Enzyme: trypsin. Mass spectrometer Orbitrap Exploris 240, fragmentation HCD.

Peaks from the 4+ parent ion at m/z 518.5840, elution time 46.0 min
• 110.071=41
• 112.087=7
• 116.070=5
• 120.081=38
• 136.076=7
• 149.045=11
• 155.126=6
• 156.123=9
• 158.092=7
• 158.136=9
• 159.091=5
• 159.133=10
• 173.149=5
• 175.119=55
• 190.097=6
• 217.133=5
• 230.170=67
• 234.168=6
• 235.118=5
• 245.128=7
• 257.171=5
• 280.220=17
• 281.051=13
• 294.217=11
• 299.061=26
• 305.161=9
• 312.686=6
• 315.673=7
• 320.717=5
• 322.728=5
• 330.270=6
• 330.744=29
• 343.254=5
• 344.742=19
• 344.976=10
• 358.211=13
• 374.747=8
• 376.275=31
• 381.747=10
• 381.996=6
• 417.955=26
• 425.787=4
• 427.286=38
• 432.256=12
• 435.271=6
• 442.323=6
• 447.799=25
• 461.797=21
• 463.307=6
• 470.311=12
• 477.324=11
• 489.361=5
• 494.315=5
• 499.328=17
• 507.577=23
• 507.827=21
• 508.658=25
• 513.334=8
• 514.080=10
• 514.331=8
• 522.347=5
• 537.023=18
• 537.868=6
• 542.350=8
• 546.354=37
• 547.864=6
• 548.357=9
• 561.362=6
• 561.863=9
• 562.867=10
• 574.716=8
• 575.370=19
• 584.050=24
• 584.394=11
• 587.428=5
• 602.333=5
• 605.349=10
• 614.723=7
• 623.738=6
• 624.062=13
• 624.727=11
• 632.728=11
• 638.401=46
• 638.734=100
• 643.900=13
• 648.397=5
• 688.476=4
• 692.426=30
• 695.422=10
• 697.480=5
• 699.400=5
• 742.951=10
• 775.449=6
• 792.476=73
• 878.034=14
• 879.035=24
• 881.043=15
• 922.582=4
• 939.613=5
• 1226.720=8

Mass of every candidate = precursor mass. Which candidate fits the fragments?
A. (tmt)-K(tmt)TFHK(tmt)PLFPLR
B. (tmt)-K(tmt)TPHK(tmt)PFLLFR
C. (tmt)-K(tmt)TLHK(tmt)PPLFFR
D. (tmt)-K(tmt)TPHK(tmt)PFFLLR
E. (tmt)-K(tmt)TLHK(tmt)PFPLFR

Answer B: (tmt)-K(tmt)TPHK(tmt)PFLLFR.

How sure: 0.99
Ion assignments: 110.071 immonium H | 112.087 immonium R-17 | 120.081 immonium F | 158.092 y1-17 | 175.119 y1 | 230.170 cleaved tag | 294.217 b1^2+ | 305.161 y2-17 | 344.742 b2^2+ | 358.211 PFL internal | 427.286 b5^3+ | 435.271 y3 | 461.797 b4^2+ | 508.658 b7^3+ | 514.080 p-18^4+ | 514.331 p-17^4+ | 546.354 b8^3+ | 548.357 y4 | 575.370 y7^2+ | 584.050 b9^3+ | 587.428 b1 | 643.900 y8^2+ | 688.476 b2 | 692.426 y9^2+ | 695.422 y5 | 742.951 y10^2+ | 775.449 y6-17 | 792.476 y6 | 922.582 b4